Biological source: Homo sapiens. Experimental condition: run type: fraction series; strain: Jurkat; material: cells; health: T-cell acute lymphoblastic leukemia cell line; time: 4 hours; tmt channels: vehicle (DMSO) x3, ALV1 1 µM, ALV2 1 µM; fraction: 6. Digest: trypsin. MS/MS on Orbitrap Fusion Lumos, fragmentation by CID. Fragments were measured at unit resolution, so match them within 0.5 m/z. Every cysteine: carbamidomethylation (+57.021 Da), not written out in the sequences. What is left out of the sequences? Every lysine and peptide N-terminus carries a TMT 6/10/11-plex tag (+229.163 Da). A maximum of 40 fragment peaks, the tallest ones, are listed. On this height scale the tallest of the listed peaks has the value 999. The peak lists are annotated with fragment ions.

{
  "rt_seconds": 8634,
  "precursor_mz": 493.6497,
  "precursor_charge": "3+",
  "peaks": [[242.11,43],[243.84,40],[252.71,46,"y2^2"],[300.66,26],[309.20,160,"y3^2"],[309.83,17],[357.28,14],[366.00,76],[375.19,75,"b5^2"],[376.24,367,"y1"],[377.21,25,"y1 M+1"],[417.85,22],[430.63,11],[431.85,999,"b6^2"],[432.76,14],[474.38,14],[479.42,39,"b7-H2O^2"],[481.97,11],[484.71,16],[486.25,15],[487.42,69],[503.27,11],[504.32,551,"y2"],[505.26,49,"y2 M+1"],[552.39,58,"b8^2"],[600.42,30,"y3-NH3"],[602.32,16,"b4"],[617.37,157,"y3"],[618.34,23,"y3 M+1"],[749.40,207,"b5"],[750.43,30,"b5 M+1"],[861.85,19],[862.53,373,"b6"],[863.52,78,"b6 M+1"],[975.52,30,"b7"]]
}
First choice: TVATFILQK, probability 99%
PTMs: only the fixed ones; Elemental formula: C64[13C]8H121N13[15N]2O17; Monoisotopic mass: 1477.9274 Da; Error: -0.1 ppm; Intensity explained: 89%; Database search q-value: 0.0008; From protein: CCR4-NOT transcription complex subunit 9 (CNOT9, Q92600); Residues: 180-188; Neutral mass: 1477.927 Da